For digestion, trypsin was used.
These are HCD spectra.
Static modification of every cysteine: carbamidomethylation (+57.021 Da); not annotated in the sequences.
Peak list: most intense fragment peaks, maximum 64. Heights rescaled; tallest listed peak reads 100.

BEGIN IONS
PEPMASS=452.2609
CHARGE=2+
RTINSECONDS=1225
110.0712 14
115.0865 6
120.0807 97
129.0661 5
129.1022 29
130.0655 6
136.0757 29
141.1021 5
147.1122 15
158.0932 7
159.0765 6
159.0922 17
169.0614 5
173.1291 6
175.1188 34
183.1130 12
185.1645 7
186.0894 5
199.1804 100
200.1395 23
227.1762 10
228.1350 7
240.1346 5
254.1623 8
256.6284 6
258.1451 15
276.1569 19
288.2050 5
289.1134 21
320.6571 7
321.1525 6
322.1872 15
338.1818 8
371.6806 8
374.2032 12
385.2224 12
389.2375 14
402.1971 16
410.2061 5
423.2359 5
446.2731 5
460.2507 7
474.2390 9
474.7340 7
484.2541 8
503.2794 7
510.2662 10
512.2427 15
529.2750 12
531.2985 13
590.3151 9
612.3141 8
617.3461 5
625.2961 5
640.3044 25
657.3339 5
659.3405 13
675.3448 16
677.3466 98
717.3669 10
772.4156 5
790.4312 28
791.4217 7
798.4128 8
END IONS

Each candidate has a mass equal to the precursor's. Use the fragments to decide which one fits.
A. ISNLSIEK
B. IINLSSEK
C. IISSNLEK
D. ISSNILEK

(C)

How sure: 0.99
Fragment matches:
y1-H2O: 129.10
y1: 147.11
a2: 199.18
b2: 227.18
y2-H2O: 258.15
y2: 276.16
SSN internal: 289.11
y3: 389.24
ISSN internal: 402.20
y4: 503.28
y5: 590.32
y6-H2O: 659.34
y6: 677.35
y7-H2O: 772.42
y7: 790.43